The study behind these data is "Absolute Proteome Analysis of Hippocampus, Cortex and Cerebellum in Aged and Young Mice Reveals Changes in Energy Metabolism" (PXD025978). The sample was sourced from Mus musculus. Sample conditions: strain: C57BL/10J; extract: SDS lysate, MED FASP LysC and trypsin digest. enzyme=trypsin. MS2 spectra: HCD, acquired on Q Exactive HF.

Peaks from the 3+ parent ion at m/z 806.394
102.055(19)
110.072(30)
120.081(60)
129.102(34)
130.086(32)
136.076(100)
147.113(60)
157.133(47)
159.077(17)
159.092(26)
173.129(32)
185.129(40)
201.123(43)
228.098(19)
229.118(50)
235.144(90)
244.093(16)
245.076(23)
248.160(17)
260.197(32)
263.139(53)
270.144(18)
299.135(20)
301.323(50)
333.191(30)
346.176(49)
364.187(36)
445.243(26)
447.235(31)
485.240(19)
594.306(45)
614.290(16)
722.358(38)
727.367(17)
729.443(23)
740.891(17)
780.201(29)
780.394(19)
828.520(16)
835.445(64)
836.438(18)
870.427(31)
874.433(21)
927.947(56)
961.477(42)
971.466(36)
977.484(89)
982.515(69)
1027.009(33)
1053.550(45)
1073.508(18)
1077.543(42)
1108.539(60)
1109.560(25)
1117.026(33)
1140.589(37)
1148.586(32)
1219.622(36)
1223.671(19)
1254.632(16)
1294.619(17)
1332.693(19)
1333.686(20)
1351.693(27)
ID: LASGFGEDADGHCDTIVAVAEVIK [good]
Chemical formula: C104H165N27O37S; Monoisotopic mass: 2416.1580 Da; Intensity explained: 21%; Cleavages seen: 7 of 23; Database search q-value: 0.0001; Source protein: Exocyst complex component 3 (Exoc3, Q6KAR6); Residues the ladder does not order: L1-A2, G4-F5, G6-I16, A18-V22
Peak annotations: 102.055 is immonium E | 110.072 is immonium H | 120.081 is immonium F | 129.102 is y1-H2O | 130.086 is y1-NH3 | 147.113 is y1 | 157.133 is a2 | 185.129 is b2 | 260.197 is y2 | 729.443 is y7 | 828.520 is y8 | 971.466 is y19^2+ | 1073.508 is y21^2+ | 1117.026 is y22^2+
Probable second peptide in the scan: LDENSAFLQFNWK (2+), giving 229.118 is b2 | 333.191 is y2 | 447.235 is y3 | 594.306 is y4 | 722.358 is y5 | 835.445 is y6 | 982.515 is y7 | 1053.550 is y8 | 1140.589 is y9 | 1254.632 is y10